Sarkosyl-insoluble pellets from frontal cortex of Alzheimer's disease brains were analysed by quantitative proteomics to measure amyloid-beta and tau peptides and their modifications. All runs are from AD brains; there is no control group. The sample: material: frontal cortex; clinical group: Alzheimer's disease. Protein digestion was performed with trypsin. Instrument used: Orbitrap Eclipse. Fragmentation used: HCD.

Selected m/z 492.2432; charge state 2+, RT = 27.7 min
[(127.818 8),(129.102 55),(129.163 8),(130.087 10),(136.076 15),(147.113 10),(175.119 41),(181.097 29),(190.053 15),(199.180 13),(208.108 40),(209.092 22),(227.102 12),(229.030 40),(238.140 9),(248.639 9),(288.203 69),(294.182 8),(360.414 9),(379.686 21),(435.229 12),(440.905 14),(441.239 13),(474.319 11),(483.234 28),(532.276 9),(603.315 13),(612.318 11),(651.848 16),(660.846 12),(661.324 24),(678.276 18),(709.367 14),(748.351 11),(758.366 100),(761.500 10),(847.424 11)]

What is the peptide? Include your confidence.
QPPEEDLR
Probability: 98%

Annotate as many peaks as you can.
y1 +R = 175.119; y2 +L = 288.203; y4 +ED = 532.276; y5 +E = 661.324; y6 +P = 758.366; y6²⁺ = 379.686; b2-H2O = 208.108; b2-NH3 = 209.092; b6-H2O = 678.276; parent-H2O²⁺ = 483.234; int PE = 227.102

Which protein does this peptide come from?
RNA-binding protein 12B (RBM12B, Q8IXT5), residues 653 to 660.